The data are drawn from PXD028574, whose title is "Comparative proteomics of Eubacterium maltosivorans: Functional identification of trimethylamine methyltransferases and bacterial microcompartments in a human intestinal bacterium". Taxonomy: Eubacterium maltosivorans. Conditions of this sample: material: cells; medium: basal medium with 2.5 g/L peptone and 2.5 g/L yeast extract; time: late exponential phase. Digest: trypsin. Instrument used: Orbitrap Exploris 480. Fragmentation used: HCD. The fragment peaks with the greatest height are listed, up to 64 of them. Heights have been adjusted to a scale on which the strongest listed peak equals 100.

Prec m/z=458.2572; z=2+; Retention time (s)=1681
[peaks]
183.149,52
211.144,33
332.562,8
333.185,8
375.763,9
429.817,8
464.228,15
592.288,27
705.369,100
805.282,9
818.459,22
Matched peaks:
  183.149 a(2)+
  211.144 b(2)+
  333.185 y(3)+
  464.228 y(4)+
  592.288 y(5)+
  705.369 y(6)+
  818.459 y(7)+
Top hit: PILQMTGR
Certainty: near certain
Elemental formula: C39H70N12O11S
Share of listed intensity explained: 89%
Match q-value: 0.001
From protein: Methylenetetrahydrofolate reductase (CPZ25_011925, A0A4P9C984)
Protein positions: 77-84
Cleavage: one end was not made by the enzyme